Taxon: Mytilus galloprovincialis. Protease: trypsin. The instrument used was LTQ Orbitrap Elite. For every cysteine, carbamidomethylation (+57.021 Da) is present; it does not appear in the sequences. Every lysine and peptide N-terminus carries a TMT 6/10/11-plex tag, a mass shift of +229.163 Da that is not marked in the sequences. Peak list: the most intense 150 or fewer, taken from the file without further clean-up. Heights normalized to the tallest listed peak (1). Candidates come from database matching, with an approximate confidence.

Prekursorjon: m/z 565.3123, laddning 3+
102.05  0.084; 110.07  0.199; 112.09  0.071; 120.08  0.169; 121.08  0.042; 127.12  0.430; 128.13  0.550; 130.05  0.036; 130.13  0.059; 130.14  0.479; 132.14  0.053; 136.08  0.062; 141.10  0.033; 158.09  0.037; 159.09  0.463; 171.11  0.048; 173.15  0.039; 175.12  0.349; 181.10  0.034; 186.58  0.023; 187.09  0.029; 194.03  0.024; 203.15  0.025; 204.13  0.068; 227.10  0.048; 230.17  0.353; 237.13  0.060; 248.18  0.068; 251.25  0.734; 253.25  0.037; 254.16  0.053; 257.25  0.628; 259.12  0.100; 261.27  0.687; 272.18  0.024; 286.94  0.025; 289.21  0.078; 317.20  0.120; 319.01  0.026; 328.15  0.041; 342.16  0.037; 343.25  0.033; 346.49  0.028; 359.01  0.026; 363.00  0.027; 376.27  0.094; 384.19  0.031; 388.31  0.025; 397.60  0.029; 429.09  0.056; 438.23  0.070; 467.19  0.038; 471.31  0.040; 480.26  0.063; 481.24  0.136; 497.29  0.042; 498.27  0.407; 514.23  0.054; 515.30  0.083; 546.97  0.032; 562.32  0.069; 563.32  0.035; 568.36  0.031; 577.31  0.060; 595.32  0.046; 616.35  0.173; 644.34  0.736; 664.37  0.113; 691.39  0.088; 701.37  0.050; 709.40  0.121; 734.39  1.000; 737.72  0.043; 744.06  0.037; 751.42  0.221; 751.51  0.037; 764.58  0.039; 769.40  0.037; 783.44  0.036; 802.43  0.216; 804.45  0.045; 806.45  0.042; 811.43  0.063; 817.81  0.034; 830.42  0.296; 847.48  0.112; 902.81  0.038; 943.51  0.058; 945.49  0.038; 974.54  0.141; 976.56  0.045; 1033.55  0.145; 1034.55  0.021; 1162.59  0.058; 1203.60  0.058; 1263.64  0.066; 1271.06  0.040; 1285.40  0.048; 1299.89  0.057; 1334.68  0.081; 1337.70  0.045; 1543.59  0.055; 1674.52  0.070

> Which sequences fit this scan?
SPTEWIPRPPER
Certainty: 99%

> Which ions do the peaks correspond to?
imm(E) (102.05), imm(R-17) (112.09), reporter (127.12), reporter (128.13), reporter (130.13), reporter (130.14), y1-17 (158.09), imm(W) (159.09), y1 (175.12), internal PE (227.10), whole tag (230.17), internal PR (254.16), a1 (289.21), b1 (317.20), internal PTE (328.15), y3-17 (384.19), y4-18 (480.26), y4-17 (481.24), b3-18 (497.29), y4 (498.27), internal PTEW (514.23), b3 (515.30), internal PRPPE (577.31), a4 (616.35), b4 (644.34), y6-17 (734.39), y6 (751.42), a5 (802.43), b5 (830.42), y7-17 (847.48), b6 (943.51), y8-17 (1033.55), y8-17 isotope (1034.55), y9-17 (1162.59), y10-17 (1263.64)

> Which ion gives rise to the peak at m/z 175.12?
m/z 175.12 is labelled y1, which refers to the last residue (R), charge 1+.

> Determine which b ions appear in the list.
b1, b3, b4, b5 and b6.

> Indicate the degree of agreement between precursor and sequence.
m/z (calc) = 565.3123; error = 0.0 ppm.